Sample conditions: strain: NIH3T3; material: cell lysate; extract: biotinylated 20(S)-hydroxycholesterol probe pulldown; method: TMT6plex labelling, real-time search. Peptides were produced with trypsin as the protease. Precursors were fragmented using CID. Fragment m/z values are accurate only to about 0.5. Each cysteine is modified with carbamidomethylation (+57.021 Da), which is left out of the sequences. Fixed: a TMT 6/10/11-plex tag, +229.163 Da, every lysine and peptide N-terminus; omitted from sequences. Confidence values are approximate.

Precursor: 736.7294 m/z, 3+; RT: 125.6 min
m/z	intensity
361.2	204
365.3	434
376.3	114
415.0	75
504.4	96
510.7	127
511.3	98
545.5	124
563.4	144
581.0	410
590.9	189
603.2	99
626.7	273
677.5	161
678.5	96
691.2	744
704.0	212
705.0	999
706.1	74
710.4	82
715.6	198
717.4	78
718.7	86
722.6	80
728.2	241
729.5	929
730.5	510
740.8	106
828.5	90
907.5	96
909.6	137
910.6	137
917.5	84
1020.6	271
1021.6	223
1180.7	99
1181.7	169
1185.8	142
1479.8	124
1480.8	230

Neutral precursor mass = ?
In daltons, 2207.166, from (m/z − 1.00728) × 3.

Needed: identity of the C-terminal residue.
The residue is lysine (K).

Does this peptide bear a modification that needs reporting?
No reportable modification.

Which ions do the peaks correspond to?
365.3: y4++ | 376.3: y1 | 415.0: y5++ | 504.4: y2 | 510.7: b7++ | 590.9: b8++ | 626.7: b9++ | 677.5: b4 | 691.2: b10++ | 729.5: y4 | 730.5: y4 iso1 | 740.8: b11++ | 828.5: y5 | 907.5: b6 | 1020.6: b7 | 1021.6: b7 iso1 | 1180.7: b8 | 1479.8: b11

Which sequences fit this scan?
FNSVTELCAEVPQQK
Match probability: 99%

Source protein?
Polypeptide N-acetylgalactosaminyltransferase 4 (Galnt4, O08832), residues 496 to 510.

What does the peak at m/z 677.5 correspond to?
m/z 677.5, ion b4, the first 4 residues (FNSV), charge 1+.

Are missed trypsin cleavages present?
Missed cleavages: none.

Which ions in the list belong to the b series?
b4, b6, b7, b8, b9, b10 and b11.